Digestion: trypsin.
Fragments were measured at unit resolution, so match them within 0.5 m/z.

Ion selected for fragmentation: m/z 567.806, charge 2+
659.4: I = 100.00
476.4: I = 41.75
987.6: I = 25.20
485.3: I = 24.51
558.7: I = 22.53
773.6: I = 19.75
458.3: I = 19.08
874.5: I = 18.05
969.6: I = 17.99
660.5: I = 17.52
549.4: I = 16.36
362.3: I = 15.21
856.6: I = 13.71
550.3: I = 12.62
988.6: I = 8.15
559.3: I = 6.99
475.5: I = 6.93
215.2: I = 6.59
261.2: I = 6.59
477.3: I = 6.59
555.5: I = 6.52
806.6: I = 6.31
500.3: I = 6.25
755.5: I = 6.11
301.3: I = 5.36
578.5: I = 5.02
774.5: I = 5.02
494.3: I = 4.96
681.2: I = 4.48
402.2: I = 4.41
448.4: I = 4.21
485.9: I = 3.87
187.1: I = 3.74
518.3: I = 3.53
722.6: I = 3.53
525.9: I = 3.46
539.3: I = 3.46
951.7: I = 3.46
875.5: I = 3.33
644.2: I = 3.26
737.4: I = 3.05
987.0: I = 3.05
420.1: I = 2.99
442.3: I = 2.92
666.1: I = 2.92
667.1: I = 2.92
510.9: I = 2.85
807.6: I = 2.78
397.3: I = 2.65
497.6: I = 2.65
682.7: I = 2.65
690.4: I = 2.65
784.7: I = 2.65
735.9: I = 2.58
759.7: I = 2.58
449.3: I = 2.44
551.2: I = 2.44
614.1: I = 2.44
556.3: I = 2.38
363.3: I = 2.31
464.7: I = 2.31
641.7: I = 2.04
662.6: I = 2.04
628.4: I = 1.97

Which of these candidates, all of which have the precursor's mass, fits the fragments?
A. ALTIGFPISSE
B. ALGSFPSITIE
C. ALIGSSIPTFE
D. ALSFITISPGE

Candidate B. Matched fragment ions of the b and y series: 2 for A, 9 for B, 2 for C and 1 for D.

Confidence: confident
Fragment annotation: [(261.2, "y2"), (301.3, "a4"), (362.3, "y3"), (363.3, "y3 iso1"), (448.4, "a5"), (458.3, "b5-H2O"), (475.5, "y4"), (476.4, "b5"), (477.3, "b5 iso1"), (659.4, "y6"), (755.5, "b8-H2O"), (773.6, "b8"), (774.5, "b8 iso1"), (806.6, "y7"), (807.6, "y7 iso1"), (856.6, "b9-H2O"), (874.5, "b9"), (969.6, "b10-H2O"), (987.6, "b10"), (988.6, "b10 iso1")]